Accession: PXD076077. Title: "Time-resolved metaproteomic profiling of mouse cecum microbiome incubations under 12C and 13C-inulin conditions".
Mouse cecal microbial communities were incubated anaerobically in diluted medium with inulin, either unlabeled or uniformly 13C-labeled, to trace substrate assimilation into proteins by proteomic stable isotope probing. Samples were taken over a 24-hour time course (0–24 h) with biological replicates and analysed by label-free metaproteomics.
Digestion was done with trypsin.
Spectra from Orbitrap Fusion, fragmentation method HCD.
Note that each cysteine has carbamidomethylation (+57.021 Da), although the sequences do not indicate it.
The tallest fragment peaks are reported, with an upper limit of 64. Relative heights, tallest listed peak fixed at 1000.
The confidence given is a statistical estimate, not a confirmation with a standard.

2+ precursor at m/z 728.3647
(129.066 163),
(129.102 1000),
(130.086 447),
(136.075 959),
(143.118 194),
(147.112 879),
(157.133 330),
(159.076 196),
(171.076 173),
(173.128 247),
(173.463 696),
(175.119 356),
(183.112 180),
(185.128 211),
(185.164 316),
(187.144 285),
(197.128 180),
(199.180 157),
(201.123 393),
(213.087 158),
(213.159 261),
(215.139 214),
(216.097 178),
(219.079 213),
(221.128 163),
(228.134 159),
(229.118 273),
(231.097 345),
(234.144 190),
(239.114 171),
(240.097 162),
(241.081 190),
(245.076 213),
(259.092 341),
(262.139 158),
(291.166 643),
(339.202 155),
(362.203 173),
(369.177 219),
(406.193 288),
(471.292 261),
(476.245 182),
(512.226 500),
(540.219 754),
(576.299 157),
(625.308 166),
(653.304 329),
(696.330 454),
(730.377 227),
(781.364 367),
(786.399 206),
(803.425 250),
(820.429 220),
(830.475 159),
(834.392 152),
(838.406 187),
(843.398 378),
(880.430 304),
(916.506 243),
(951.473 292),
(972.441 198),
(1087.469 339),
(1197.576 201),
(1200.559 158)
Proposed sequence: (pyro)-QYQHIQVAVDGSK (prob. 0.99)
Formula: C64H98N18O21 | Calculated monoisotopic mass: 1454.7154 Da | Precursor error: -0.4 ppm | Explained intensity: 42% | Bonds covered: 9 of 12 | Measured neutral mass: 1454.715 Da
What each peak is: y(1)-H2O 129.10 | imm Y 136.08 | y(1) 147.11 | b(4) 540.22 | y(3) 291.17 | a(4) 512.23 | y(1)-NH3 130.09 | b(6) 781.36 | b(5) 653.30 | b(7) 880.43 | b(8) 951.47 | y(4) 406.19 | y(8) 803.43 | y(9) 916.51 | y(8)-NH3 786.40 | y(2) 234.14 | a(5) 625.31 | y(6) 576.30